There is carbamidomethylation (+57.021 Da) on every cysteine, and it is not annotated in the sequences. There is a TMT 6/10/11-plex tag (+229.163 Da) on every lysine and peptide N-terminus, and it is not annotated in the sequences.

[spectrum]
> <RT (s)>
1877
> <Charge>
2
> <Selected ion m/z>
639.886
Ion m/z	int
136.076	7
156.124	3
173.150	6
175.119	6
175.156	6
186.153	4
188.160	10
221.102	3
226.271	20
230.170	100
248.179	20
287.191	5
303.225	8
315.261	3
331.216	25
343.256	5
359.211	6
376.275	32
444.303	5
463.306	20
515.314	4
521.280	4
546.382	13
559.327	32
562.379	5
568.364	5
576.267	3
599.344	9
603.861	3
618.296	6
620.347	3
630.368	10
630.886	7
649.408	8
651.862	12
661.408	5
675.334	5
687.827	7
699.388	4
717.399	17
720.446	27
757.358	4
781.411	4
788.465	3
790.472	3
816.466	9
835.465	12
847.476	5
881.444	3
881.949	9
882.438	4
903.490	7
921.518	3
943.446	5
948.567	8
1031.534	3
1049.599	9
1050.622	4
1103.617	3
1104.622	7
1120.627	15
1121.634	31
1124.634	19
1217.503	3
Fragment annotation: 376.275 -> y1 +K; 463.306 -> y2 +S; 562.379 -> y3 +V; 649.408 -> y4 +S; 720.446 -> y5 +A; 835.465 -> y6 +D; 948.567 -> y7 +I; 331.216 -> b1 +T; 444.303 -> b2 +I; 559.327 -> b3 +D; 630.368 -> b4 +A; 717.399 -> b5 +S; 816.466 -> b6 +V; 903.490 -> b7 +S; 699.388 -> b5-H2O; 303.225 -> a1; 630.886 -> precursor-H2O++; 230.170 -> intact tag
Proposed sequence: TIDASVSK, near certain
Calculated mass: 1277.7597 Da; Intensity explained: 51%; Backbone bonds with an ion: 7 of 7; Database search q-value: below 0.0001; From protein: Activating transcription factor 7-interacting protein 1 (ATF7IP, Q6VMQ6); Location: 939-946; Taxon: Homo sapiens

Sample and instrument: The sample derives from Homo sapiens. Sample details: strain: SaOS-2; material: osteosarcoma cells; tmt mix: MST4 overexpression and empty vector control, three replicates each. enzyme=trypsin. Measured on Orbitrap Fusion (HCD).